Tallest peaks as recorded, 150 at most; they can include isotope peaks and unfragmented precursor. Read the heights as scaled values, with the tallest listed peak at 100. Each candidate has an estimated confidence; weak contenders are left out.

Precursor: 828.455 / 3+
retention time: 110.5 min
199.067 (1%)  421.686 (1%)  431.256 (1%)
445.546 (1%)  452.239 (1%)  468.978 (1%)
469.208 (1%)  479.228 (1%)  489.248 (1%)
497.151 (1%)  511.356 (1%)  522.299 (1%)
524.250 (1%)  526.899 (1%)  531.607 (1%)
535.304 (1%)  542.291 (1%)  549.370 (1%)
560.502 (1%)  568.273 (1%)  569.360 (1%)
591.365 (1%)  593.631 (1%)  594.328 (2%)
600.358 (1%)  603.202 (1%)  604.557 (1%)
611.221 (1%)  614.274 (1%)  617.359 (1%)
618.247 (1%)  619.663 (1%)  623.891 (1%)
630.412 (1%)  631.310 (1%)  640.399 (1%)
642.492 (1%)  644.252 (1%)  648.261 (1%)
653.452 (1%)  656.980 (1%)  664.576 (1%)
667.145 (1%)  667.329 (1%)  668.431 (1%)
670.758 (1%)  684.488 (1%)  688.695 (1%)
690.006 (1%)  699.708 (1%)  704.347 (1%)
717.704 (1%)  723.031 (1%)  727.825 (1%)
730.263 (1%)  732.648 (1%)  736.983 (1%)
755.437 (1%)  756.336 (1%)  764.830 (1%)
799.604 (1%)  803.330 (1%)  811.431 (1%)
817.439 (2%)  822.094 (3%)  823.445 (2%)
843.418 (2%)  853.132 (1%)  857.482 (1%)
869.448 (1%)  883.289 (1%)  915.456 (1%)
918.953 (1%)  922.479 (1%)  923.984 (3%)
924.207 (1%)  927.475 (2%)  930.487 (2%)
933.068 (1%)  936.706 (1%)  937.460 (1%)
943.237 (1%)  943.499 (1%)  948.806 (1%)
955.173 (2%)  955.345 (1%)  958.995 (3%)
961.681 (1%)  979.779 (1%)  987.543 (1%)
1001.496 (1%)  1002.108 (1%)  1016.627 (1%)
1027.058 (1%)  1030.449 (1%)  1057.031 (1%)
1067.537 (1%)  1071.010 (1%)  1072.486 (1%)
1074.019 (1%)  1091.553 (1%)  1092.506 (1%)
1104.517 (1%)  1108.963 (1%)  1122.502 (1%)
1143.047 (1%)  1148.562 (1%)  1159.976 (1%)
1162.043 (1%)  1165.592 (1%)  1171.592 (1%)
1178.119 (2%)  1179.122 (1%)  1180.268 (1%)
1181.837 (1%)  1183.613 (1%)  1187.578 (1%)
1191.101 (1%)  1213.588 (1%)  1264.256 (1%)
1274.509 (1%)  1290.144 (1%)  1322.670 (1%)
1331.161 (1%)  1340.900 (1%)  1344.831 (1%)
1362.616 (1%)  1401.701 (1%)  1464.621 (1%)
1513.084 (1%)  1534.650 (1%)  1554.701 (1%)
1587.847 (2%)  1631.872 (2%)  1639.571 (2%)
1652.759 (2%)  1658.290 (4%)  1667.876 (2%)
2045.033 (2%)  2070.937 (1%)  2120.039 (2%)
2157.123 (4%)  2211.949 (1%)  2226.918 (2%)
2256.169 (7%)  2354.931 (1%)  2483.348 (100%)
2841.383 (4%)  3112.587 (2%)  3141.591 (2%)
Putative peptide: KVVLEAPDETTLKELAETLQQK
Confidence: 0.90
Mods: none
Chemical formula: C109H187N27O38
Calculated monoisotopic mass: 2482.3530 Da
Explained intensity: 48%
Backbone bonds with an ion: 10 of 21
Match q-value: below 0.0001
Protein: Putative peptidyl-tRNA hydrolase PTRHD1 (PTRHD1, Q6GMV3)
Residues: 80-101
Measured neutral mass: 2482.343 Da
Order not shown by the fragments: L4-E5, P7-D8, E9-T11, K13-L15, A16-E17, T18-K22
What each peak is:
617.36 y_5
817.44 y_7
594.33 y_10(2+)
1631.87 y_14
922.48 y_16(2+)
2157.12 y_19
2256.17 y_20
1178.12 y_21(2+)
569.36 b_5
640.40 b_6
1183.61 b_11
1165.59 b_11-H2O
2483.35 prec

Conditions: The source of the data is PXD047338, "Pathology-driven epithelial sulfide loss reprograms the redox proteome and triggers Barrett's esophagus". The sample was sourced from Homo sapiens. Recorded for this sample: material: esophageal biopsy. Enzymatic digestion was performed using trypsin. Spectrometer: timsTOF Pro 2.